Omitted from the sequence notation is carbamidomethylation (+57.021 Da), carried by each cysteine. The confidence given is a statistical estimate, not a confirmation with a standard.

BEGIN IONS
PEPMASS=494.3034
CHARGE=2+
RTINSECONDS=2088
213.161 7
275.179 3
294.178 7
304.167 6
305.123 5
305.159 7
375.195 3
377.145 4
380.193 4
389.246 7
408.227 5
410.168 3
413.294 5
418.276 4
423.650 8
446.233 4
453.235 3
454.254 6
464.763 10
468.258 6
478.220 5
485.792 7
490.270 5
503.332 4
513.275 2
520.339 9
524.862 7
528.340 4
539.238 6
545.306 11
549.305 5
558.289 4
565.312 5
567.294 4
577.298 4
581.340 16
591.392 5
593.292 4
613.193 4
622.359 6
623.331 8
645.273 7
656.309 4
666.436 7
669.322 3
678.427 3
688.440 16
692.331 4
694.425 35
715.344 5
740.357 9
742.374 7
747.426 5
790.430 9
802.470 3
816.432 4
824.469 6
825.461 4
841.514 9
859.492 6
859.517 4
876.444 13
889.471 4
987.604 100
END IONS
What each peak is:
y2: 294.178
b4-NH3: 380.193
b5: 468.258
precursor-NH3^2: 485.792
y4-NH3: 503.332
y4: 520.339
b6: 581.340
y5: 591.392
y6: 688.440
b7: 694.425
y7: 802.470
b8-NH3: 824.469
y8: 859.492
precursor: 987.604
Proposed peptides:
* KGNPALIFK [0.99]
PTMs: none | Elemental formula: C47H78N12O11 | Calculated monoisotopic mass: 986.5913 Da | Cleavages seen: 7 of 8 | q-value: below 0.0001 | Organism: Flavobacterium johnsoniae | Observed mass: 986.592 Da

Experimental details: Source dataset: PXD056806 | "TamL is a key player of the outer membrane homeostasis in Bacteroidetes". Material from Flavobacterium johnsoniae was analysed. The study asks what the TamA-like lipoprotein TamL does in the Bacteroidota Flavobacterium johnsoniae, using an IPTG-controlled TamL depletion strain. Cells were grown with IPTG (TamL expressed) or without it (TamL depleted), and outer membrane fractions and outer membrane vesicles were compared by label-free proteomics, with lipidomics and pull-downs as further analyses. Experimental condition: medium: CYE medium. Protein digestion was performed with trypsin. Instrument used: timsTOF Pro.